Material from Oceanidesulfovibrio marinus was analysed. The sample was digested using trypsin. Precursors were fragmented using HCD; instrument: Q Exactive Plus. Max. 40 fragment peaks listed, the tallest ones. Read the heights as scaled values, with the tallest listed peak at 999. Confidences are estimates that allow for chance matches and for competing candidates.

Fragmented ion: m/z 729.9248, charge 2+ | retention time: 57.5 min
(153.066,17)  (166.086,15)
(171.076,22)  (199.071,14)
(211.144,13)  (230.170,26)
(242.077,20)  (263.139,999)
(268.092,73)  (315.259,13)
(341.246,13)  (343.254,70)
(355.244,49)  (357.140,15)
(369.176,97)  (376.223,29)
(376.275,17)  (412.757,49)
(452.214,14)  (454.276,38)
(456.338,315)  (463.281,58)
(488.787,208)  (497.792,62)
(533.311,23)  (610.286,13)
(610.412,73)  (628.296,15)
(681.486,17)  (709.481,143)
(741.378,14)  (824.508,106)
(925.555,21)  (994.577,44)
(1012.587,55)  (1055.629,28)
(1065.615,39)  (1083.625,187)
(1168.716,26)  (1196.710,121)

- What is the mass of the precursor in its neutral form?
  By the relation M = (m/z − 1.00728) × 2, M is 1457.835 Da.

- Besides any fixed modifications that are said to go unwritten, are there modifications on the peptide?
  Yes. On the peptide: a TMT 6/10/11-plex tag on the N-terminus.

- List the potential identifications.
  #1 (+229.16)-LLPGVDTSALPF | confident

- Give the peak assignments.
  y1 +F at 166.09 | y2 +P at 263.14 | y3 +L at 376.22 | b1 +(+229.16)-L at 343.25 | b2 +L at 456.34 | b4 +PG at 610.41 | b5 +V at 709.48 | b6 +D at 824.51 | b7 +T at 925.56 | b8 +S at 1012.59 | b9 +A at 1083.63 | b10 +L at 1196.71 | b8-H2O at 994.58 | b9-H2O at 1065.62 | a1 at 315.26 | a5 at 681.49 | a9 at 1055.63 | a10 at 1168.72 | internal LP at 211.14 | internal PGVD at 369.18 | intact tag at 230.17

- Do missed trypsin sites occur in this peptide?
  There are none.

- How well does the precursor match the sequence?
  +1.2 ppm, based on a calculated m/z of 729.9239.

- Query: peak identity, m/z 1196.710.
  Identity of m/z 1196.710: b10 - the first 10 residues (LLPGVDTSAL), charge 1+.